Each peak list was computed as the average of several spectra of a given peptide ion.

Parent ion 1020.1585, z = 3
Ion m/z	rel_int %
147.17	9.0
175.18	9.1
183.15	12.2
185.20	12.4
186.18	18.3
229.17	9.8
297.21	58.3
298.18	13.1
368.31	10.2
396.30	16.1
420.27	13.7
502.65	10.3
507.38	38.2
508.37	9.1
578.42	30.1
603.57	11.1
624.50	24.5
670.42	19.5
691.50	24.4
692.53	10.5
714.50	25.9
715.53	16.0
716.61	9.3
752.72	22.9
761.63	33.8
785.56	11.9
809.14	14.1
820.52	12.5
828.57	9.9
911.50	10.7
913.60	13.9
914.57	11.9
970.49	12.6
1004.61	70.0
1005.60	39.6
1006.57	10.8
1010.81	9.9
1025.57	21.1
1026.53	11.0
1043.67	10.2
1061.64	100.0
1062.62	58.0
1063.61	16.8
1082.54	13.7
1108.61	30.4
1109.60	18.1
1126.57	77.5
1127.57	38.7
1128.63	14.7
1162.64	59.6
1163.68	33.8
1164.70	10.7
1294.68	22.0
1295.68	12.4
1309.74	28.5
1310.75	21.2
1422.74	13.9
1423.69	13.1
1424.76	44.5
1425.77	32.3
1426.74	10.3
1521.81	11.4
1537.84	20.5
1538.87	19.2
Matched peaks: 147.17: y1 +K; 420.27: y3 +C[Carbamidomethyl]L; 507.38: y4 +S; 578.42: y5 +A; 691.50: y6 +L; 820.52: y7 +E; 1004.61: y9 +PS; 1061.64: y10 +G; 1162.64: y11 +T; 1309.74: y12 +F; 1424.76: y13 +D; 1537.84: y14 +L; 911.50: b9; 1025.57: b10 +N; 1126.57: b11 +T; 1294.68: b13 +PA; 1422.74: b14 +Q; 1521.81: b15 +V; 761.63: b15++; 1043.67: y10-H2O; 396.30: b5-H2O; 1108.61: b11-H2O; 809.14: b16-H2O++; 508.37: y4 13C; 692.53: y6 13C; 1005.60: y9 13C; 1026.53: b10 13C; 1062.62: y10 13C; 1127.57: b11 13C; 1163.68: y11 13C; 1295.68: b13 13C; 1310.75: y12 13C; 1423.69: b14 13C; 1425.77: y13 13C; 1538.87: y14 13C
Peptide candidates:
1. GVAADLSHC[Carbamidomethyl]NTPAQVLDFTGPSELASC[Carbamidomethyl]LK (very high, 99%)
Molecular formula: C130H208N36O45S2
Monoisotopic mass: 3057.4536 Da
Intensity explained: 69%
Bonds covered: 17 of 28
Residues whose order the peaks leave open: G1-C9, P12-A13, P21-S22, C27-L28

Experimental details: The biological source of the sample is Zea mays. Fragmentation method: HCD. MS2 resolution: low (0.5 m/z tolerance).